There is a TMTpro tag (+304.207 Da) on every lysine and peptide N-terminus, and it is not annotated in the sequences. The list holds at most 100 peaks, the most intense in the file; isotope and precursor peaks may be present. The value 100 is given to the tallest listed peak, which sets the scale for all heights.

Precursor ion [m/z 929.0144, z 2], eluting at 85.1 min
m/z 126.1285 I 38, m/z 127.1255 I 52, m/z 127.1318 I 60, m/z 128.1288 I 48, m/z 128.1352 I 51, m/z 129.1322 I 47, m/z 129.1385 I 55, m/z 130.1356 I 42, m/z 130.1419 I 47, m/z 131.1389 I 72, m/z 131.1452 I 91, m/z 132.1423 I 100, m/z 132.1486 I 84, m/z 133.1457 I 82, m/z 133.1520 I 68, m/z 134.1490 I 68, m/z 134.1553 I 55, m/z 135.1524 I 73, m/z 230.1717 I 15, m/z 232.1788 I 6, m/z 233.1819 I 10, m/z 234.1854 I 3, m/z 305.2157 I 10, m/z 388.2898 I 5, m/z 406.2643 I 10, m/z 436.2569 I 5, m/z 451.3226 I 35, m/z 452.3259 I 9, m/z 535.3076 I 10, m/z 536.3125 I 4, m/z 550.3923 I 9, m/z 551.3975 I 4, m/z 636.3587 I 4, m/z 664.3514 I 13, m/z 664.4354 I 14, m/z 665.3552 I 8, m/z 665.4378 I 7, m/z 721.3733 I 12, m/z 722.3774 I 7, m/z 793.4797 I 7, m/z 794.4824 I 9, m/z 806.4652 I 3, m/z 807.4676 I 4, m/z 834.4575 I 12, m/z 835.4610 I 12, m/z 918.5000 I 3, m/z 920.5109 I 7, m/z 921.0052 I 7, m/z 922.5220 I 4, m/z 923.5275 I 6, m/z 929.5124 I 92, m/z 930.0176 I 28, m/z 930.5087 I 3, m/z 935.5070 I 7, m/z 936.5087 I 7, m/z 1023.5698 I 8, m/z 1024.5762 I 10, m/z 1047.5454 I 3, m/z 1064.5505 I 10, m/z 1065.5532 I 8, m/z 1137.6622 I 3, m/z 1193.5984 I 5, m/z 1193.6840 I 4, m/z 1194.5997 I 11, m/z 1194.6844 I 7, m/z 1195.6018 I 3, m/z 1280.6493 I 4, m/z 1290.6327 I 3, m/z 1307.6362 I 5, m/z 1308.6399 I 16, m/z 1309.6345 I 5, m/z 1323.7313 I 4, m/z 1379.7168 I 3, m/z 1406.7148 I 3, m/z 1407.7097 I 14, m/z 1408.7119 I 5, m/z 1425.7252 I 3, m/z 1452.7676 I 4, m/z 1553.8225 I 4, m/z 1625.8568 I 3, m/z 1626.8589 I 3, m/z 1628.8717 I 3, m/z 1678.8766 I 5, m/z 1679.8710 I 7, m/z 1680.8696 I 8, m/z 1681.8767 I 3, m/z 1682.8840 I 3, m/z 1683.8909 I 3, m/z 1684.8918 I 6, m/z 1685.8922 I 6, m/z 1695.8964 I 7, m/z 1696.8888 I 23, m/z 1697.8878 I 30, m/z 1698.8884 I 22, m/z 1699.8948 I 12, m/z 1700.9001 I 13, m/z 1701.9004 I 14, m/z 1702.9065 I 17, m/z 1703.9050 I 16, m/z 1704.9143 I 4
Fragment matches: 451.3226 [y1+ +K], 550.3923 [y2+ +V], 664.4354 [y3+ +N], 793.4797 [y4+ +E], 922.5220 [y5+ +E], 1023.5698 [y6+ +T], 1193.6840 [y8+ +GL], 406.2643 [b1+ +T], 535.3076 [b2+ +E], 664.3514 [b3+ +E], 721.3733 [b4+ +G], 834.4575 [b5+ +L], 935.5070 [b6+ +T], 1064.5505 [b7+ +E], 1193.5984 [b8+ +E], 1307.6362 [b9+ +N], 1406.7148 [b10+ +V], 636.3587 [a3+], 806.4652 [a5+], 305.2157 [cleaved tag], 126.1285 [tag reporter], 127.1255 [tag reporter], 127.1318 [tag reporter], 128.1288 [tag reporter], 128.1352 [tag reporter], 129.1322 [tag reporter], 129.1385 [tag reporter], 130.1356 [tag reporter], 130.1419 [tag reporter], 131.1389 [tag reporter], 131.1452 [tag reporter], 132.1423 [tag reporter], 132.1486 [tag reporter], 133.1457 [tag reporter], 133.1520 [tag reporter], 134.1490 [tag reporter], 134.1553 [tag reporter], 135.1524 [tag reporter], 452.3259 [y1+ iso1], 536.3125 [b2+ iso1], 551.3975 [y2+ iso1], 665.3552 [b3+ iso1], 665.4378 [y3+ iso1], 722.3774 [b4+ iso1], 835.4610 [b5+ iso1], 936.5087 [b6+ iso1], 1024.5762 [y6+ iso1], 1065.5532 [b7+ iso1]
First choice: TEEGLTEENVK [99%]
Modifications: only the fixed ones | Molecular formula: C67[13C]14H135N15[15N]4O29 | Theoretical neutral mass: 1856.0024 Da | Mass error: +6.4 ppm | Bonds covered: 10 of 10 | From protein: Short transient receptor potential channel 4 (Trpc4, Q9QUQ5) | Location: 727-737 | Observed mass: 1856.014 Da

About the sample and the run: The biological material was derived from Mus musculus. Conditions of this sample: run type: fraction series; material: hippocampus; fraction: 20. Cleavage enzyme: trypsin. Run on Orbitrap Exploris 480, fragmented with HCD.